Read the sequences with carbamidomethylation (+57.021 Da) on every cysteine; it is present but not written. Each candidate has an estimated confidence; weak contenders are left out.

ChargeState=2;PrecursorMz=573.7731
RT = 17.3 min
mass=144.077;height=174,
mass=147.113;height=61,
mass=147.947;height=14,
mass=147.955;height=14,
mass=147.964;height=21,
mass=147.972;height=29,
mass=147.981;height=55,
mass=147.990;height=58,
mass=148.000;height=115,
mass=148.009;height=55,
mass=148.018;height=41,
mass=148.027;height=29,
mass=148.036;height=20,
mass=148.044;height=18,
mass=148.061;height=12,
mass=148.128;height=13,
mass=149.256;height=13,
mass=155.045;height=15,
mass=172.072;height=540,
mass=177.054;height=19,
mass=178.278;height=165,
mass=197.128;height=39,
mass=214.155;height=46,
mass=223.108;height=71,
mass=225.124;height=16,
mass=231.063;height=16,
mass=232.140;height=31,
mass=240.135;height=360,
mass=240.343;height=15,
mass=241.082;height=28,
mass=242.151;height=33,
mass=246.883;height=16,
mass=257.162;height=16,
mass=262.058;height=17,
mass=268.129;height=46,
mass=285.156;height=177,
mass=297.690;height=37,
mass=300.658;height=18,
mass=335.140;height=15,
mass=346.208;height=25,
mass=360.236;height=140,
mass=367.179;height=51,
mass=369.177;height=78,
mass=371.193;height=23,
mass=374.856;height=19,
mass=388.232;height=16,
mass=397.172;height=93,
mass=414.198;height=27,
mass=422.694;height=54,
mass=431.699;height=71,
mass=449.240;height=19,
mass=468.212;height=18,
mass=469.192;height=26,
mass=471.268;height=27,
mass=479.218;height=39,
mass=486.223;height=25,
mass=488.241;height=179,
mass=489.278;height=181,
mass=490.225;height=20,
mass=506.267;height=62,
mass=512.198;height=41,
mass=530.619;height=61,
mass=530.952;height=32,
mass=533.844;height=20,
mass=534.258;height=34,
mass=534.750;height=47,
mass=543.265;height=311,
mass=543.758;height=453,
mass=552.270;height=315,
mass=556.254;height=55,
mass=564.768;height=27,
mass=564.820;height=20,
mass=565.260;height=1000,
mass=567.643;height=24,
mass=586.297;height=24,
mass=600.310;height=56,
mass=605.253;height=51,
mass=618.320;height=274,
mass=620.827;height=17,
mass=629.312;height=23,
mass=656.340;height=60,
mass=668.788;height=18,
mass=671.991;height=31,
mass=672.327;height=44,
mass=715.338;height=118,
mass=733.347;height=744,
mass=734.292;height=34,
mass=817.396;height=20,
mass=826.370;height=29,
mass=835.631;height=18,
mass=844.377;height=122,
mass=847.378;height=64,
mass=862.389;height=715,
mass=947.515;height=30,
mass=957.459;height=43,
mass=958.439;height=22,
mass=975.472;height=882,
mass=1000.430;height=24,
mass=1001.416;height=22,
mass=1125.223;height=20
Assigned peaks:
- y1+ +K, 147.113
- y3+ +GR, 360.236
- y4+ +E, 489.278
- y5+ +E, 618.320
- y6+ +D, 733.347
- y6++, 367.179
- y7+ +E, 862.389
- y7++, 431.699
- y8+ +L, 975.472
- y8++, 488.241
- b1+ +[+43.0058]-Q, 172.072
- b2+ +L, 285.156
- b3+ +E, 414.198
- b8+, 1000.430
- y4-H2O+, 471.268
- y5-H2O+, 600.310
- y5-H2O++, 300.658
- y6-H2O+, 715.338
- y7-H2O+, 844.377
- y7-H2O++, 422.694
- y8-H2O+, 957.459
- y8-NH3+, 958.439
- b2-NH3+, 268.129
- b3-NH3+, 397.172
- b4-NH3+, 512.198
- a1+, 144.077
- a2+, 257.162
- precursor-H2O++, 564.768
- precursor-NH3++, 565.260
Match: [+43.0058]-QLEDEEGRK
Confidence: 0.70
Other candidates: anything else 0.30

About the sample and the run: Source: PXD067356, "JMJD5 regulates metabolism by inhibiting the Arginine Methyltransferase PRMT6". The study covers Homo sapiens and Mus musculus. The enzyme used for digestion was trypsin. Fragmentation was carried out by HCD, with Orbitrap Fusion Lumos as the instrument.